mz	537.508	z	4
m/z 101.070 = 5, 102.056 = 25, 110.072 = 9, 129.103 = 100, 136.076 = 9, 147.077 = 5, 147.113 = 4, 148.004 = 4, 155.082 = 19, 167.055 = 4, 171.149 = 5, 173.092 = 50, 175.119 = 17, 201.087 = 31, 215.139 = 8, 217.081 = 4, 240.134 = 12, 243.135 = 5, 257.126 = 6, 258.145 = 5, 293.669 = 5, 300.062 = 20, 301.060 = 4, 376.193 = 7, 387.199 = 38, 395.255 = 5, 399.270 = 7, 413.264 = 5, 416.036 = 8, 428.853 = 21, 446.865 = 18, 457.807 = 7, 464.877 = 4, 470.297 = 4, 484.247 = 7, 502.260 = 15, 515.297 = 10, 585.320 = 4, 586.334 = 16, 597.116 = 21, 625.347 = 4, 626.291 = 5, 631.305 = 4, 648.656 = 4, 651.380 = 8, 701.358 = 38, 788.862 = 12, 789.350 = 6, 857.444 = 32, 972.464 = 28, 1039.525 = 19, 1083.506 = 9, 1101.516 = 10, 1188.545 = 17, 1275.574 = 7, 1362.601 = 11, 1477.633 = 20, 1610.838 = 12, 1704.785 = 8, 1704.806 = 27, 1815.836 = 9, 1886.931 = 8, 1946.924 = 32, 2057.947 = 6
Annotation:
175.119 y1
387.199 y3
515.297 y4
258.145 y4^2+
586.334 y5
293.669 y5^2+
701.358 y6
857.444 y8
972.464 y9
1101.516 y10
1188.545 y11
1275.574 y12
1362.601 y13
1477.633 y14
788.862 y15^2+
1704.806 y16
1946.924 y18
201.087 b2
1083.506 y10-18
1815.836 y17-18
2057.947 y19-18
173.092 a2
215.139 internal-EL-28
217.081 internal-SE
243.135 internal-EL
470.297 internal-LEKV
102.056 imm E
Proposed sequence: AELEKVDSSSEDGVDAKPDR
Posterior probability: 0.99
Mods: none | Formula: C87H143N25O38 | Theoretical neutral mass: 2146.0026 Da | Intensity explained: 54% | Bond coverage: 15 of 19 | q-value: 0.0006 | Source protein: Caspase-7 (Casp7, P97864) | Species: Mus musculus | Observed mass: 2146.003 Da | Order not fixed by the main ion series: A1-E2, L3-E4, G13-V14, P18-D19

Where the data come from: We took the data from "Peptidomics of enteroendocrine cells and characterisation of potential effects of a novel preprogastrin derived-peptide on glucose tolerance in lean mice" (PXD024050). Organism of origin: Mus musculus. Enzyme field: none; sample not digested. Instrument = Q Exactive.